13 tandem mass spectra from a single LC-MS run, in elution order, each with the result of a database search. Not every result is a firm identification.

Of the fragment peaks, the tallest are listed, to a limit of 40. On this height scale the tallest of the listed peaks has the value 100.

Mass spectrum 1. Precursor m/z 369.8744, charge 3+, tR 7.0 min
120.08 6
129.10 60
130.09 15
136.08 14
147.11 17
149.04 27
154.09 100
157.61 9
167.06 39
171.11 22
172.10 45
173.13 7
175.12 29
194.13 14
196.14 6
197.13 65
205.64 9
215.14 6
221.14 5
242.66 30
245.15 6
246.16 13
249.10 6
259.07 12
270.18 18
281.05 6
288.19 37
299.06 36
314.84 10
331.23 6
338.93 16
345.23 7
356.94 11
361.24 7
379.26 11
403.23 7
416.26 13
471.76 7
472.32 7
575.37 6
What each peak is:
147.11 → y1
361.24 → y3
129.10 → y1-H2O
130.09 → y1-NH3
Proposed sequence: VKPTSSM(ox)TIK
Chance of being right: 45%
Next best: none close
Measured neutral mass: 1106.601 Da

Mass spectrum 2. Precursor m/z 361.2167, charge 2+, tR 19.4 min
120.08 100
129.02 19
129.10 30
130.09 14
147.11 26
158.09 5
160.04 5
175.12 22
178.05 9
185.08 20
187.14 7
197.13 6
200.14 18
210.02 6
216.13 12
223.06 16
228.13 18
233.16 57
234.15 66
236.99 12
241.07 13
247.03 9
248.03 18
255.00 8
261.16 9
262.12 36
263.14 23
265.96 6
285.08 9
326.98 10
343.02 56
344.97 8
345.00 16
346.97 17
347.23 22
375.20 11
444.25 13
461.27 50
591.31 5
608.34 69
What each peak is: no ion series assigned
Proposed sequence: no confident match
Measured neutral mass: 720.419 Da

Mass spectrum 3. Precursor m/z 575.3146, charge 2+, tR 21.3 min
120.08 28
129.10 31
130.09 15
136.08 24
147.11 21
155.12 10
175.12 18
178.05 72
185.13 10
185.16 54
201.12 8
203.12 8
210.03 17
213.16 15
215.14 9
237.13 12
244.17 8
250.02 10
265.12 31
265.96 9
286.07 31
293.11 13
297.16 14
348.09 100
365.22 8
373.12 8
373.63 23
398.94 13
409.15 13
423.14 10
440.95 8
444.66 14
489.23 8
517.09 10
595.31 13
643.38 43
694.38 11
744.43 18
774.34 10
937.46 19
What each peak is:
147.11 → y1
744.43 → b7
129.10 → y1-H2O
130.09 → y1-NH3
Proposed sequence: KELSKTGEEK isolated at M+1
Chance of being right: 45%
Next best: none close
Measured neutral mass: 1148.615 Da (M+1 peak)

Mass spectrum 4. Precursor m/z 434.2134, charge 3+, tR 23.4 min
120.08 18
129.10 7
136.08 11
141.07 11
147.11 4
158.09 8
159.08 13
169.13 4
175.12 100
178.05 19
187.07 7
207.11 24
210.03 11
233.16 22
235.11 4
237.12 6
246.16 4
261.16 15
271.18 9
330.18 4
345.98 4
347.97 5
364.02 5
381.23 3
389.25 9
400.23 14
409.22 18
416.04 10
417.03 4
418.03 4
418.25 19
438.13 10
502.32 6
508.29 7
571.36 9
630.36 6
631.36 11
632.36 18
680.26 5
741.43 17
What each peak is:
175.12 → y1
246.16 → y2
409.22 → y3
508.29 → y4
438.13 → b3
680.26 → b5
158.09 → y1-NH3
120.08 → b2-NH3^2
136.08 → Y immonium
Proposed sequence: VRELELVYAR with an iron(III) ion in place of three protons (+52.911 Da) (unlocalised)
Chance of being right: 90%
Next best: none close
Measured neutral mass: 1299.618 Da

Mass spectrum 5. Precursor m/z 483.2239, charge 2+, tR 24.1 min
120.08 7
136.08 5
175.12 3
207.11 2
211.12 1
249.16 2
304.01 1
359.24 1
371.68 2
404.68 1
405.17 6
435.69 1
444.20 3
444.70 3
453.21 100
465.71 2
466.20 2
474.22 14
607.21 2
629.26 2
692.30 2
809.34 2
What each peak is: no ion series assigned
Proposed sequence: no confident match
Measured neutral mass: 964.433 Da

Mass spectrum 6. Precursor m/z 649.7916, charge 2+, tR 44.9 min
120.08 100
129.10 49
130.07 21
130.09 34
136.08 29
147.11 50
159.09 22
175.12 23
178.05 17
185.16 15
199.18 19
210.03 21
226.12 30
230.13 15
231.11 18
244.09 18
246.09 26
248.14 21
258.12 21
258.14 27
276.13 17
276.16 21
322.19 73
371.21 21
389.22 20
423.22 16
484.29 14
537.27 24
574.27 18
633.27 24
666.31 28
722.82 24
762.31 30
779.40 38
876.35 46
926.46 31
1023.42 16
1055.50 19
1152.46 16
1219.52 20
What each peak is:
147.11 → y1
276.16 → y2
423.22 → y3
537.27 → y4
666.31 → y5
779.40 → y6
926.46 → y7
633.27 → b5
762.31 → b6
876.35 → b7
1023.42 → b8
1152.46 → b9
129.10 → y1-H2O
130.09 → y1-NH3
258.14 → y2-H2O
244.09 → EN internal
120.08 → F immonium
Proposed sequence: M(ox)NE(-h2o)FLENFEK
Chance of being right: 45%
Next best: none close
Measured neutral mass: 1297.569 Da

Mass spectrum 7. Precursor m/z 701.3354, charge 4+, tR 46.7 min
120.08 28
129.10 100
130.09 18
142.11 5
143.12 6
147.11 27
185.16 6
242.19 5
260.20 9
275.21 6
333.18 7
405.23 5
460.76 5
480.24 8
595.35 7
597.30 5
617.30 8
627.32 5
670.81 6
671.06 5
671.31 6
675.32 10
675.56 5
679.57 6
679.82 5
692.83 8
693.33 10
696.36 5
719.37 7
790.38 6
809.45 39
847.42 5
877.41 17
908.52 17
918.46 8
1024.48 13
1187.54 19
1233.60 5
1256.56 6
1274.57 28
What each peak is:
147.11 → y1
275.21 → y2
595.35 → b5
809.45 → b7
405.23 → b7^2
908.52 → b8
129.10 → y1-H2O
130.09 → y1-NH3
877.41 → b15-NH3^2
185.16 → a2
120.08 → F immonium
Proposed sequence: LVRPEVDVMC(cam)TAFHDNEETFLKK and an aluminium ion in place of three protons (+23.958 Da), position not fixed by the fragments
Chance of being right: 40%
Next best: none close
Measured neutral mass: 2801.312 Da

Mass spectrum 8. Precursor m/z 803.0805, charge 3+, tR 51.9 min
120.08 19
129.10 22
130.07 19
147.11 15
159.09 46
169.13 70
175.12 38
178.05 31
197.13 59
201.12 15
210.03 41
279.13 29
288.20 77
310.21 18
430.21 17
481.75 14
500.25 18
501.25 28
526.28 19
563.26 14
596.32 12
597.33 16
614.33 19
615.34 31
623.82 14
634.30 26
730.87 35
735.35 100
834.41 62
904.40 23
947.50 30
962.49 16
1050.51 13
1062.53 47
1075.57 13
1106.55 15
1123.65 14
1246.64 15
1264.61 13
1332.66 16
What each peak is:
175.12 → y1
288.20 → y2
563.26 → y4
634.30 → y5
735.35 → y6
834.41 → y7
947.50 → y8
1062.53 → y9
1332.66 → y13
197.13 → b2
310.21 → b3
962.49 → b10
481.75 → b10^2
1075.57 → b11
1246.64 → b14
623.82 → b14^2
730.87 → b16^2
169.13 → a2
201.12 → VT internal
Proposed sequence: PVIAAVHGGC(cam)IGGGVDLVTAC(cam)DIR
Chance of being right: 99%
Next best: none close
Mods: carbamidomethylation on C10 and carbamidomethylation on C21
Elemental formula: C102H171N31O32S2
Theoretical neutral mass: 2406.2148 Da
Precursor error: +2.0 ppm
Share of listed intensity explained: 60%
Cleavages seen: 13 of 23
Measured neutral mass: 2406.220 Da

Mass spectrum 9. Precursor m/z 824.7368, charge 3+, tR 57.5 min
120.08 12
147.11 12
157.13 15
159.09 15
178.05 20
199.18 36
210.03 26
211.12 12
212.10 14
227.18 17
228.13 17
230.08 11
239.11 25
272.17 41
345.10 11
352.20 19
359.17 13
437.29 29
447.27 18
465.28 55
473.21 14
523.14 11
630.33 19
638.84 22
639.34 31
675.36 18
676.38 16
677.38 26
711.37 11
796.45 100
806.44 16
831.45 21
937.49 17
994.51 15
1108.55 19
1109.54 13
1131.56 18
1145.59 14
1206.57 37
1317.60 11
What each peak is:
675.36 → y5
831.45 → y7
1131.56 → y10
Proposed sequence: SLTHLC(cam)LSNN(deam)SLGNEGVNLLC(cam)R
Chance of being right: 30%
Next best: SLTHLC(cam)LSN(deam)NSLGNEGVNLLC(cam)R 20%
Measured neutral mass: 2471.189 Da

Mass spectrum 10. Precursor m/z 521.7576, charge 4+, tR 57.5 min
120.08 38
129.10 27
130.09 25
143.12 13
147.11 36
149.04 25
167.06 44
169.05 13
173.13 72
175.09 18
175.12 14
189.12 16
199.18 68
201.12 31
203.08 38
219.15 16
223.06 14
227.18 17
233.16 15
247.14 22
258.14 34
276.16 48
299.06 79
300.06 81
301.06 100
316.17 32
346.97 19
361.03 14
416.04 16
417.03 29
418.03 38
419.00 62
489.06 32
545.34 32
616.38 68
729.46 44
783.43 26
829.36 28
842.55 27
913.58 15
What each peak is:
147.11 → y1
829.36 → y15^2
227.18 → b2
129.10 → y1-H2O
130.09 → y1-NH3
199.18 → a2
Proposed sequence: LISLTDENALSGNEELTVK plus a calcium ion in place of two protons (+37.947 Da), site not determined
Chance of being right: 40%
Next best: none close
Measured neutral mass: 2083.001 Da

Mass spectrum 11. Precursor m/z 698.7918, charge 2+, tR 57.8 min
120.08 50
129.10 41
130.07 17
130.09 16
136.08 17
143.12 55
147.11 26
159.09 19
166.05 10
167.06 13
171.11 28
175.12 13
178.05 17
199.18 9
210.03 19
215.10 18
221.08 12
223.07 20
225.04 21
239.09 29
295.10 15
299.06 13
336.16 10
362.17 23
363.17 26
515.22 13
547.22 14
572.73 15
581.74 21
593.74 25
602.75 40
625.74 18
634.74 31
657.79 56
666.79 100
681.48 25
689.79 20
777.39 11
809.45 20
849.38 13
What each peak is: no ion series assigned
Proposed sequence: unassigned
Measured neutral mass: 1395.569 Da

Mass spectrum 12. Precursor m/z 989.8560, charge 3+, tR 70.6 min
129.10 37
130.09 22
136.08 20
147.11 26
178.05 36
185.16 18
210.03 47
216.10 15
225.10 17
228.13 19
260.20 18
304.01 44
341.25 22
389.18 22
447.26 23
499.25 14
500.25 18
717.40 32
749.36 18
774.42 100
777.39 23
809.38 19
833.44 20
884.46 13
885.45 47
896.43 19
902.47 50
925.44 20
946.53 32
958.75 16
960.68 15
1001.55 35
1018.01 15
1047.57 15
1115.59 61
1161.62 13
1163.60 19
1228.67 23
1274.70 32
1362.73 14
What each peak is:
147.11 → y1
260.20 → y2
717.40 → y6
774.42 → y7
902.47 → y8
1001.55 → y9
1115.59 → y10
1228.67 → y11
341.25 → b3
833.44 → b7
946.53 → b8
1047.57 → b9
1161.62 → b10
1274.70 → b11
129.10 → y1-H2O
130.09 → y1-NH3
884.46 → y8-H2O
885.45 → y8-NH3
216.10 → TN internal
228.13 → NL internal
Proposed sequence: KVIFSEEITNLSQM(ox)TLNVQGPSC(cam)ILK isolated at M+2
Chance of being right: 98%
Next best: none close
Mods: oxidation on M14 and carbamidomethylation on C23
Elemental formula: C129H217N33O42S2
Theoretical neutral mass: 2964.5300 Da
Share of listed intensity explained: 59%
Cleavages seen: 14 of 25
Measured neutral mass: 2966.546 Da (M+2 peak)

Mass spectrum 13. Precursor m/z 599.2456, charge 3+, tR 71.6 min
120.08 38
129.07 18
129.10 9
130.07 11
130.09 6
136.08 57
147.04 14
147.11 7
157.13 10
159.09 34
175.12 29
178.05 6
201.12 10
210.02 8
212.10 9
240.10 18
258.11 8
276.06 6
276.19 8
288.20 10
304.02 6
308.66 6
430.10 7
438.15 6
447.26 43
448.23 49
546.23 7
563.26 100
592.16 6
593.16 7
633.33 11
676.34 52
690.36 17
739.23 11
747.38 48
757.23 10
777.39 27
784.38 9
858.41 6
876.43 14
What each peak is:
175.12 → y1
288.20 → y2
448.23 → y3
563.26 → y4
676.34 → y5
747.38 → y6
876.43 → y7
258.11 → b2
757.23 → b6
546.23 → y4-NH3
858.41 → y7-H2O
240.10 → b2-H2O
592.16 → b5-H2O
739.23 → b6-H2O
276.06 → DC(cam) internal
120.08 → F immonium
136.08 → Y immonium
Proposed sequence: EQLGEFYEALDC(cam)LR with an iron(III) ion in place of three protons (+52.911 Da) (unlocalised)
Chance of being right: 90%
Next best: none close
Measured neutral mass: 1794.715 Da

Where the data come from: Sample source (organism): Homo sapiens. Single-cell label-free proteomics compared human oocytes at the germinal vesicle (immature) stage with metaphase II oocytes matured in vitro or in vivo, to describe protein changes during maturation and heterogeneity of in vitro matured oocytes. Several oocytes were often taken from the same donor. Sample details: material: oocyte (single cell); time: metaphase II; treatment: in vivo maturation. The digesting enzyme was trypsin. Instrument used: Q Exactive HF. Fragmentation used: HCD.